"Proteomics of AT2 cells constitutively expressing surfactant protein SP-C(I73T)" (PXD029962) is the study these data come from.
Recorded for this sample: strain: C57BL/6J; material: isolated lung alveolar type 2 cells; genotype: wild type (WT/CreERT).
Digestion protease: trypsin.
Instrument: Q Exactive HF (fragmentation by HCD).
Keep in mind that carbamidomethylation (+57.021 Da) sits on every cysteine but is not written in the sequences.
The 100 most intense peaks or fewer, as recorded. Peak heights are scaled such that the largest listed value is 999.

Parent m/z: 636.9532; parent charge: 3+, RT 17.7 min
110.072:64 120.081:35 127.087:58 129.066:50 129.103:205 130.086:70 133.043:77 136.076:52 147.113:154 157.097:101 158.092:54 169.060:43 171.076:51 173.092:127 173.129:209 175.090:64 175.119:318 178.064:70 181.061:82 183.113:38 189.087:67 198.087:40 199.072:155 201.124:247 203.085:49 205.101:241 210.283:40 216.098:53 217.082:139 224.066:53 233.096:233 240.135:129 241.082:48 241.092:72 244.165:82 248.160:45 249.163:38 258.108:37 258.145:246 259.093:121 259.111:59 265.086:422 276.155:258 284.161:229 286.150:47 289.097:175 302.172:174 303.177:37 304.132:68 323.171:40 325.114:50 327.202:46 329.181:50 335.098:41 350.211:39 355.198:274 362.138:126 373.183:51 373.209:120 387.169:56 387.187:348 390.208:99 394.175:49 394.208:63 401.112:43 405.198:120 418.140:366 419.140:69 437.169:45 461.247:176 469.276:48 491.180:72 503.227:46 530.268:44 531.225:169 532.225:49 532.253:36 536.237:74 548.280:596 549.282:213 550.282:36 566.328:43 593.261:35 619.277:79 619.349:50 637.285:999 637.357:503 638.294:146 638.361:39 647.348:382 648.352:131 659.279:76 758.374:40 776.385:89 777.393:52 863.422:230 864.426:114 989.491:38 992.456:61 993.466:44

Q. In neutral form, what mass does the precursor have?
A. 1907.838 Da; that is (m/z − 1.00728) times 3.

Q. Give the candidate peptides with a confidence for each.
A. CQEIQNGSESEVSASQR
Assignment confidence: 0.99
Not ruled out: none close

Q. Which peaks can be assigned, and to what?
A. a(1) (133.043), y(1)-NH3 (158.092), y(1) (175.119), int(VSA-H2O) (240.135), int(VSA) (258.145), y(2)-NH3 (286.150), b(2) (289.097), y(3)-NH3 (373.183), int(EVSA) (387.187), y(3) (390.208), b(3)-NH3 (401.112), b(3) (418.140), b(3) isotope (419.140), y(4) (461.247), a(4) (503.227), y(5)-H2O (530.268), b(4) (531.225), b(4) isotope (532.225), y(5) (548.280), y(5) isotope (549.282), y(5) 2nd isotope (550.282), y(6) (647.348), y(6) isotope (648.352), b(5) (659.279), y(7)-H2O (758.374), y(7) (776.385), y(7) isotope (777.393), y(8) (863.422), y(8) isotope (864.426), y(9) (992.456), y(9) isotope (993.466)

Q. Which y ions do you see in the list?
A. y1, y3, y4, y5, y6, y7, y8 and y9.

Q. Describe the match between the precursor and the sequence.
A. Computed m/z 636.9499, giving +5.1 ppm error.

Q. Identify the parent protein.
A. Protein SGT1 homolog (Sugt1, Q9CX34), residues 122 to 138.

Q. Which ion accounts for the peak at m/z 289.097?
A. Peak m/z 289.097 -> b(2): the first 2 residues (CQ), charge 1+.